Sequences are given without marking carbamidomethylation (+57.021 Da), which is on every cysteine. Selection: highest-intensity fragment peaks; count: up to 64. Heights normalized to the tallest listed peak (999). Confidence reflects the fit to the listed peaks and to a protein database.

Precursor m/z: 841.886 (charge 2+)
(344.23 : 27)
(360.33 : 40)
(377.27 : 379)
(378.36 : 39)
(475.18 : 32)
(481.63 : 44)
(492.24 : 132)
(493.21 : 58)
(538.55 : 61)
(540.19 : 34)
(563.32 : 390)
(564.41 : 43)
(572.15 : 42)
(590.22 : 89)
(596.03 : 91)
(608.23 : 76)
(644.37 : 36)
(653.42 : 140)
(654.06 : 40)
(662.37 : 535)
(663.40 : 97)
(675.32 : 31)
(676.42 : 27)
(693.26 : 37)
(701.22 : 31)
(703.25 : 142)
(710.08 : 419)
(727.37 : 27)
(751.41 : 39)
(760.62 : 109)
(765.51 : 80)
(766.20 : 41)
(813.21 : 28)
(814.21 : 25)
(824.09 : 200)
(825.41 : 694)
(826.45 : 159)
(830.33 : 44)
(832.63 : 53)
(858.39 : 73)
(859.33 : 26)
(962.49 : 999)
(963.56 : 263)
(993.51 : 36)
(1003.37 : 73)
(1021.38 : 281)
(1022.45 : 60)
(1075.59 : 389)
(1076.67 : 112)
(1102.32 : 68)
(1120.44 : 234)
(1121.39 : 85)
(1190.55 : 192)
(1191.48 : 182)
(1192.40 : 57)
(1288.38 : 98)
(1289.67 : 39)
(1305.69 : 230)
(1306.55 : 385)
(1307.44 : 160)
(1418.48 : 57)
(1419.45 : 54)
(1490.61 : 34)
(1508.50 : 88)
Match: YTIDDIHYVADSDR
Certainty: 99%
Mods: none | Elemental formula: C73H107N19O27 | Backbone bonds with an ion: 11 of 13 | Protein: Fructose/tagatose bisphosphate aldolase (P0603C10.39-1, B9FSL7)
Assigned peaks: y3 = 377.27, y4 = 492.24, y5 = 563.32, y5 13C = 564.41, b5-H2O = 590.22, y10^2 = 596.03, b5 = 608.23, y11^2 = 653.42, y6 = 662.37, y6 13C = 663.40, b6-H2O = 703.25, y12^2 = 710.08, y13-H2O^2 = 751.41, y13^2 = 760.62, y7 = 825.41, y7 13C = 826.45, b7 = 858.39, b7 13C = 859.33, y8 = 962.49, y8 13C = 963.56, a8 = 993.51, b8 = 1021.38, b8 13C = 1022.45, y9 = 1075.59, y9 13C = 1076.67, b9 = 1120.44, b9 13C = 1121.39, y10 = 1190.55, y10 13C = 1191.48, y11 = 1305.69, b11 = 1306.55, b11 13C = 1307.44, b13-H2O = 1490.61

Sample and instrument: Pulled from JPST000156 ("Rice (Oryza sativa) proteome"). Taxonomy: Oryza sativa. Recorded for this sample: material: undifferentiated cultured cells; extract: tryptic digest. The proteins were cleaved with trypsin. The spectra were recorded on LTQ Orbitrap. Fragment masses are of low resolution, good to about 0.5 m/z.